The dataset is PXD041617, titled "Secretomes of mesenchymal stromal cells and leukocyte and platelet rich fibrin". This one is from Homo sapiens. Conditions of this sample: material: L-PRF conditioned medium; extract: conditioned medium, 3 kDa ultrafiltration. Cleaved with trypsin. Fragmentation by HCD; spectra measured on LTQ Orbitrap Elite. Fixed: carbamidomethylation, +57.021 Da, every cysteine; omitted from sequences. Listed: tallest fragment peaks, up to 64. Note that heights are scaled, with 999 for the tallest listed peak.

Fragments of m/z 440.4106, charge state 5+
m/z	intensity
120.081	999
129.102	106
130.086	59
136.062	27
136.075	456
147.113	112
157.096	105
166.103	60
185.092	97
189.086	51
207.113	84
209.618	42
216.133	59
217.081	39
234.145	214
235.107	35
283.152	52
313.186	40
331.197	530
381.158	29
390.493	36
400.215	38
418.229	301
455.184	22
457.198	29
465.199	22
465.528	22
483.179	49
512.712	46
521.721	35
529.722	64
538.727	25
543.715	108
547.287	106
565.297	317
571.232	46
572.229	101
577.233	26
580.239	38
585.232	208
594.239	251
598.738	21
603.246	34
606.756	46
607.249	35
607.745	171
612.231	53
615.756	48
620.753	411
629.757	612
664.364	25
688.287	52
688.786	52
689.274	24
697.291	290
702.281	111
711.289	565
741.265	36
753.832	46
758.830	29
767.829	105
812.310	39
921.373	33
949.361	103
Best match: SEEHEEAHHTAYLVFSPSK
Match probability: 99%
Could also be: none
PTMs: none
Formula: C97H140N26O33
Monoisotopic mass: 2197.0076 Da
Bonds covered: 16 of 18
From protein: Alpha-2-macroglobulin (A2M, P01023)
Residues: 438-456
Measured neutral mass: 2197.017 Da
Residues the ladder does not order: S1-E2, E3-H4
Peaks accounted for: imm(F) at 120.081, y1-H2O at 129.102, y1-NH3 at 130.086, imm(Y) at 136.075, y1 at 147.113, y3-H2O^2 at 157.096, y3^2 at 166.103, int. SP at 185.092, a2 at 189.086, int. AY-CO at 207.113, y4^2 at 209.618, y2-H2O at 216.133, b2 at 217.081, y2 at 234.145, int. AY at 235.107, y5^2 at 283.152, y3-H2O at 313.186, y3 at 331.197, y4-H2O at 400.215, y4 at 418.229, a4 at 455.184, b4 at 483.179, b9^2 at 543.715, y5-H2O at 547.287, y5 at 565.297, b10-H2O^2 at 585.232, b10^2 at 594.239, b5 at 612.231, b11-H2O^2 at 620.753, b11^2 at 629.757, y6 at 664.364, b12-H2O^2 at 702.281, b12^2 at 711.289, b6 at 741.265, b13-H2O^2 at 758.830, b13^2 at 767.829, b7 at 812.310, a8 at 921.373, b8 at 949.361